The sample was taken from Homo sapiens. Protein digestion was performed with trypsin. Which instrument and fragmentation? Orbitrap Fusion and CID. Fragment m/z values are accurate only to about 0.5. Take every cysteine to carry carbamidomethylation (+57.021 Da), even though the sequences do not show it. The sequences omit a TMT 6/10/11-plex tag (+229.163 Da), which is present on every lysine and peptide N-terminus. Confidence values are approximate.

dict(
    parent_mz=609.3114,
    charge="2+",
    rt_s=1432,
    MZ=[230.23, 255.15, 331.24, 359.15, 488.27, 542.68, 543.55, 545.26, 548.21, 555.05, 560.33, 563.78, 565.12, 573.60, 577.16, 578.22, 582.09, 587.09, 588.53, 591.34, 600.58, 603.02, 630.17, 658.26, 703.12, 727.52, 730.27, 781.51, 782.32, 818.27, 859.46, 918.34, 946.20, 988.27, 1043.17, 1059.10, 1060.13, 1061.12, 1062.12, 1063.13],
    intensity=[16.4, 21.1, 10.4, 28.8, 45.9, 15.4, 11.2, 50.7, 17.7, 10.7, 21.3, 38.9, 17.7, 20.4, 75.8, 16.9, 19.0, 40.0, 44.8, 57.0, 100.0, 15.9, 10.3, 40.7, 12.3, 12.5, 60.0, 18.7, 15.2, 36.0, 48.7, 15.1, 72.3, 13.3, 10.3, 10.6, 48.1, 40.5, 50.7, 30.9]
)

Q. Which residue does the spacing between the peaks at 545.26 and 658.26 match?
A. A difference of 113.00 is observed; it matches leucine or isoleucine (L/I), residue mass 113.08.

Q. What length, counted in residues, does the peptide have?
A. Its length is 8 residues.

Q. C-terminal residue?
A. R, that is, arginine.

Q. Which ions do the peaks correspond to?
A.
ion	m/z
precursor-H2O²⁺	600.58
b6	946.20
y6	730.27
b3	545.26
y7	859.46
b2	488.27
b4	658.26
b5	818.27
b1	359.15
y4	560.33
y2-NH3	255.15
a1	331.24

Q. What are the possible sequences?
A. EEGLCQPR
Probability correct: 99%